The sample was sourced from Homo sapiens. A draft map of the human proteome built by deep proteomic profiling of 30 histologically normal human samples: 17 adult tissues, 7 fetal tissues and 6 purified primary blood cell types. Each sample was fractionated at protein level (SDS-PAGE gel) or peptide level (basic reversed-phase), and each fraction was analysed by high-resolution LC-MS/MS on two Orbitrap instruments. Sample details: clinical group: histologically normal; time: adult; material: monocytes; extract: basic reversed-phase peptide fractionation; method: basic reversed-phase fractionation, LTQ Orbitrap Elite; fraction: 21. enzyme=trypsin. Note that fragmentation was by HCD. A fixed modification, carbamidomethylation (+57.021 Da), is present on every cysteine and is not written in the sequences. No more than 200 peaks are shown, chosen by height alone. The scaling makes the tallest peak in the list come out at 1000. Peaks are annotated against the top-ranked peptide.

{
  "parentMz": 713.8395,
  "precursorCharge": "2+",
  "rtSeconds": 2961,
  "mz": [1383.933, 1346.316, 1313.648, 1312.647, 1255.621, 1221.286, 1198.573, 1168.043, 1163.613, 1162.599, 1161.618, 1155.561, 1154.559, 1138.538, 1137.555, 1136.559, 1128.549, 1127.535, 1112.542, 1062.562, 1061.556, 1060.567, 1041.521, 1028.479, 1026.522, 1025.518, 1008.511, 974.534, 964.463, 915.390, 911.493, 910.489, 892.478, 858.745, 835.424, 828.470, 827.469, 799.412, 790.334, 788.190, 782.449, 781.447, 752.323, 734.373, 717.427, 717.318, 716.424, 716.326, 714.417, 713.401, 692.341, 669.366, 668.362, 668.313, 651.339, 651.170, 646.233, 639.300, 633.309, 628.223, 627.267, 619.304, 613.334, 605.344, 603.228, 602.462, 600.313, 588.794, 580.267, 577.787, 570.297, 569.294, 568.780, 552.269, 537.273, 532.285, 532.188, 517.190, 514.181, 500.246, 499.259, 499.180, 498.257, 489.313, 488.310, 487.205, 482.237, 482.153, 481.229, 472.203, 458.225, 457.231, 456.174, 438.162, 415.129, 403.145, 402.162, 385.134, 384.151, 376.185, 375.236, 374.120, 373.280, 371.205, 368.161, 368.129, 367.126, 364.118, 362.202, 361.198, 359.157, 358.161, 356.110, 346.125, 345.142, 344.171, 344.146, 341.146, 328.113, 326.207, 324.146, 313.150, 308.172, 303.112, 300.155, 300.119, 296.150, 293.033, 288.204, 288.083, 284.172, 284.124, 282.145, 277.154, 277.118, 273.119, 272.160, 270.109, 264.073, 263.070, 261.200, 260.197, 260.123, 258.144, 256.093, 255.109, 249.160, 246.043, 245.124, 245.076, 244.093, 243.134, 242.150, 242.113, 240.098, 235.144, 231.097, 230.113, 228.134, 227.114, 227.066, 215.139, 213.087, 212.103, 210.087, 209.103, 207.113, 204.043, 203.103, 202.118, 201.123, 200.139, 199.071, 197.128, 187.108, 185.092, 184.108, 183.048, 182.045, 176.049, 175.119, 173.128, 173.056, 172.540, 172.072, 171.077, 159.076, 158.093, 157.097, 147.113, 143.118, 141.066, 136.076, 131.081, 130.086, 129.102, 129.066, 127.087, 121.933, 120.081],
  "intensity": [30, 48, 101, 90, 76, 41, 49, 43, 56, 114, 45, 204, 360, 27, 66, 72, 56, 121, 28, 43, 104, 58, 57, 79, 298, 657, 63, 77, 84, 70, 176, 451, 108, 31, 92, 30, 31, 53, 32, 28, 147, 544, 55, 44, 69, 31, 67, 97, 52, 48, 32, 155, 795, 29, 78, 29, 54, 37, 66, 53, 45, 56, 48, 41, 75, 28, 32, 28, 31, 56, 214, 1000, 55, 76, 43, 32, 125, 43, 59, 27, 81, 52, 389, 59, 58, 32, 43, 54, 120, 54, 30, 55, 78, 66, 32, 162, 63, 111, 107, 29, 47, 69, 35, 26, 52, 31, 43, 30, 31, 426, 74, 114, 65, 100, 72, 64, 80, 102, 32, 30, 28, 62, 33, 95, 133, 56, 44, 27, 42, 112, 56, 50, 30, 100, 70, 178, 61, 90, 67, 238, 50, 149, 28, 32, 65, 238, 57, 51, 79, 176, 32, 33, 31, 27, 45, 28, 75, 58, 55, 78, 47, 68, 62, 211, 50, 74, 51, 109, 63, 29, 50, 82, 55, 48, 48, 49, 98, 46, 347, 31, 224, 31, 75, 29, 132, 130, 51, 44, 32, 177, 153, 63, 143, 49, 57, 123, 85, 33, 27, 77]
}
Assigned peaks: internal GT-CO 131.08, internal GT-H2O 141.07, y1-NH3 158.09, internal GT 159.08, b2 172.07, y1 175.12, internal TE-CO 203.10, internal AH 209.10, internal TE-H2O 213.09, internal EL-CO 215.14, internal ED-H2O 227.07, internal TE 231.10, internal EL 243.13, internal ED 245.08, a3 245.12, b3-H2O 255.11, b3 273.12, internal HW-CO 296.15, internal VAH 308.17, internal HW 324.15, internal TED-H2O 328.11, y2-NH3 344.17, internal TED 346.13, internal EDE-H2O 356.11, internal DEL 358.16, y2 361.20, y2 M+1 362.20, internal EDE 374.12, b4-H2O 384.15, b4 402.16, internal GTED 403.15, internal DELV 457.23, y3-NH3 481.23, y3-NH3 M+1 482.24, internal EDEL 487.21, y3 498.26, b5-H2O 499.18, y3 M+1 499.26, b5 517.19, y4-NH3 552.27, y9-H2O++ 568.78, y4 569.29, y4 M+1 570.30, y9++ 577.79, y10-H2O++ 619.30, b6-H2O 628.22, b6 646.23, y5-NH3 651.34, y5 668.36, y5 M+1 669.37, y6 781.45, y6 M+1 782.45, y7-H2O 892.48, y7 910.49, y7 M+1 911.49, y8 1025.52, y8 M+1 1026.52, y9-H2O 1136.56, y9-H2O M+1 1137.56, y9 1154.56, y9 M+1 1155.56
Sequence: (carb)-AGTEDELVAHWR [secure]
Mods: carbamylation on the N-terminus
Formula: C61H91N19O21
Protein match: Nesprin-3 (SYNE3, Q6ZMZ3)
Residues: 365-376
Protein's organism: Homo sapiens
Order not fixed by the main ion series: A1-G2